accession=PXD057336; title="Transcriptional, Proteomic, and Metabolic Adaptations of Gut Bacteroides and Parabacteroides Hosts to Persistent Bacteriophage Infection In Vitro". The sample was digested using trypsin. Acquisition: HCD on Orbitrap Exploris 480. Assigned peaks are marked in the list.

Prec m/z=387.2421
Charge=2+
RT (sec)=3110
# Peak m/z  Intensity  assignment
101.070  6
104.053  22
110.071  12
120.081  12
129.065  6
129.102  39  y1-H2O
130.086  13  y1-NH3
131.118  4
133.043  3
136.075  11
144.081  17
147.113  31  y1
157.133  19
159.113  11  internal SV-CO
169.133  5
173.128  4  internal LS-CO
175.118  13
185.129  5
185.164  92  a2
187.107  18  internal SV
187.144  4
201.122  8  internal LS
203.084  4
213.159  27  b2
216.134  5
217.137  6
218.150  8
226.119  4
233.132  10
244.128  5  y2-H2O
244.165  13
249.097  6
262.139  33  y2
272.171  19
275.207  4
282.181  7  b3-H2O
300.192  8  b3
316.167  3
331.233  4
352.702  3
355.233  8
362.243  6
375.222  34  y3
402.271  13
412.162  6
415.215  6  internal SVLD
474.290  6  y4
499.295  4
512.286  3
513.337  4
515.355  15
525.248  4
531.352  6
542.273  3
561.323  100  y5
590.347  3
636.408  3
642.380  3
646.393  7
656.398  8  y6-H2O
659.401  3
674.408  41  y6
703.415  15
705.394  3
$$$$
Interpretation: VLSVLDK (confidence 99%)
PTMs: none
Calculated mass: 772.4695 Da
Error: +0.2 ppm
Cleavages seen: 6 of 6
Likely interfering peptide: AGMIALAK, 2+, precursor 387.73. Ions: b2 129.065; y2 218.150; y3 331.233; y4 402.271; y5 515.355; y6 646.393; y7 703.415